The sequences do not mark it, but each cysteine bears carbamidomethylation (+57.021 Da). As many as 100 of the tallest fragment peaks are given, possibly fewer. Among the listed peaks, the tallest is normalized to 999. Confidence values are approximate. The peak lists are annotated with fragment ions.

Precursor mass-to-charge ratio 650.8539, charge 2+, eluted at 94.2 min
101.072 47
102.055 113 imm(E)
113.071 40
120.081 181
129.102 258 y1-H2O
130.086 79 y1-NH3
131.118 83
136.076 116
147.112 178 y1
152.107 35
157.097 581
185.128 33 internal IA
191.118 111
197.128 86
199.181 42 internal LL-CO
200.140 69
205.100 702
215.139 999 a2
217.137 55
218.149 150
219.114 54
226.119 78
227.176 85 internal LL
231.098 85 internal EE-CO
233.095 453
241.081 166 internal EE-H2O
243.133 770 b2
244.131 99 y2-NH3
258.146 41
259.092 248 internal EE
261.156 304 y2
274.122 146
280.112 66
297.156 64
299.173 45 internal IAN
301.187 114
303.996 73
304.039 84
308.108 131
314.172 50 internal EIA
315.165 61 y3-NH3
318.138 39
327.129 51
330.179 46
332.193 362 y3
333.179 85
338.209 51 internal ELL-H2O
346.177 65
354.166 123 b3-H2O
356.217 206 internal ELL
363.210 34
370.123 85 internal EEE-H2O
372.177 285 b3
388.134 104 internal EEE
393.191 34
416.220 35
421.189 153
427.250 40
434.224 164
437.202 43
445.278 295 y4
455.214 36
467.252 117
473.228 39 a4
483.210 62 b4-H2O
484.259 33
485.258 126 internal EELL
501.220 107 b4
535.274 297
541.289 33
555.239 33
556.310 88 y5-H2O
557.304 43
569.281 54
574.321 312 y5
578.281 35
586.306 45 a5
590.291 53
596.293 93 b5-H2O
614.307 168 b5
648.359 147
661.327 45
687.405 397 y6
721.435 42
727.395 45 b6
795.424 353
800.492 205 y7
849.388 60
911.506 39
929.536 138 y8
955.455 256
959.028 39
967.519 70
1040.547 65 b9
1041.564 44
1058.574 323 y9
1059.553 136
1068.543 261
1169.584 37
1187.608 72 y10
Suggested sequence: LEEELLEIANK
How sure: firm
PTMs: none | Theoretical neutral mass: 1299.6922 Da | Precursor mass error: +0.8 ppm | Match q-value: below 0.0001 | Protein match: Fumarate hydratase (HCBAA847_0869, A0AAI8MND8) | Residues: 224-234

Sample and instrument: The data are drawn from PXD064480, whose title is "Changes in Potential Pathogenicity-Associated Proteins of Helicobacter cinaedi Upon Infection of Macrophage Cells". The biological source of the sample is Helicobacter cinaedi CCUG 18818 = ATCC BAA-847. Sample details: strain: ATCC BAA-847. Digestion of the proteins employed trypsin. The spectra were recorded on Q Exactive HF.